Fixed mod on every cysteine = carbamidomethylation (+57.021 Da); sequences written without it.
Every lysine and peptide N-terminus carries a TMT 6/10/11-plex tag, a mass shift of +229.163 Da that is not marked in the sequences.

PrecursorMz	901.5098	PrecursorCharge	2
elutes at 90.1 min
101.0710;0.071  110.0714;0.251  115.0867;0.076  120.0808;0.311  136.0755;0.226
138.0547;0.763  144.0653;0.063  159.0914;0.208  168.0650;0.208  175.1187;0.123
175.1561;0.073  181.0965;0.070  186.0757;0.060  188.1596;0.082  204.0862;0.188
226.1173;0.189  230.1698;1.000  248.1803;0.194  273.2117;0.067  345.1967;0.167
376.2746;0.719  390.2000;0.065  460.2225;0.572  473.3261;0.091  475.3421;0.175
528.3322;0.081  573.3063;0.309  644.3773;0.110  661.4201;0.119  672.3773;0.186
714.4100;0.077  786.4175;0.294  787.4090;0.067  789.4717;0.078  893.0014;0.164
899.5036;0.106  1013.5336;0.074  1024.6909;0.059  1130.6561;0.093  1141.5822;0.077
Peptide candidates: {"DDLVNINQWVK": "99%"}
Modified residues: only the fixed ones
Calculated monoisotopic mass: 1801.0140 Da
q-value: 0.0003
Protein match: Serpin domain-containing protein (SERPINF2, A0ABI8AJH7)
Measured neutral mass: 1801.005 Da
Marked peaks:
376.27  y1
475.34  y2
661.42  y3
789.47  y4
1130.66  y7
345.20  b1
460.22  b2
573.31  b3
672.38  b4
786.42  b5
899.50  b6
1013.53  b7
644.38  a4
893.00  precursor-NH3^2+
101.07  immonium Q
159.09  immonium W
230.17  tag ion

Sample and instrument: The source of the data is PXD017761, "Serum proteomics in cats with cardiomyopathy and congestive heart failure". Biological source: Felis catus. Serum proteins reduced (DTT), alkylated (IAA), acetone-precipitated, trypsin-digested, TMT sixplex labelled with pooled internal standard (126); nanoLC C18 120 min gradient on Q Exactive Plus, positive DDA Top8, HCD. Peptides were generated by digestion with trypsin.